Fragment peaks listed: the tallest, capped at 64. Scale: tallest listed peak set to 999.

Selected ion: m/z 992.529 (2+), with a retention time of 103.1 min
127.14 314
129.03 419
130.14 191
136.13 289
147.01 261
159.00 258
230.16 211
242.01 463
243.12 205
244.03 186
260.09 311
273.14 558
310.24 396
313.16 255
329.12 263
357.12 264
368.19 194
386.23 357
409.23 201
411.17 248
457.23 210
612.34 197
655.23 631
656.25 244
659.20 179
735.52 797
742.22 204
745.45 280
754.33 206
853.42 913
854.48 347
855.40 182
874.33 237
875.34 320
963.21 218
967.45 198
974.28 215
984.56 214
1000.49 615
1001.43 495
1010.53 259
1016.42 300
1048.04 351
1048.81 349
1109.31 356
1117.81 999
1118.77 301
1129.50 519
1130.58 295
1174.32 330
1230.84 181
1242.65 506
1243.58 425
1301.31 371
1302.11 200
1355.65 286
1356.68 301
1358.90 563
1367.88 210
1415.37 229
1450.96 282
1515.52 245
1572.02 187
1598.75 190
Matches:
#1 TK(+43.01)LNELLEFPTPFTYK, 85%
Monoisotopic mass: 1983.0353 Da; Bonds covered: 11 of 15; Neutral mass: 1983.043 Da; Stretches of unproven order: T1-K2, N4-E5, P10-T11, P12-F13
Assignments: 129.03 y1-18, 136.13 Imm-Y, 147.01 y1, 273.14 b2, 310.24 y2, 368.19 b3-18, 386.23 b3, 411.17 y3, 612.34 b5-17, 655.23 y5, 656.25 y5 M+1, 853.42 y7, 854.48 y7 M+1, 967.45 b8-17, 984.56 b8, 1000.49 y8, 1001.43 y8 M+1, 1129.50 y9, 1130.58 y9 M+1, 1242.65 y10, 1243.58 y10 M+1, 1355.65 y11, 1356.68 y11 M+1, 1598.75 y13

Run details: enzyme=trypsin. Run on Orbitrap Fusion, fragmented with HCD. Fragments were measured at unit resolution, so match them within 0.5 m/z.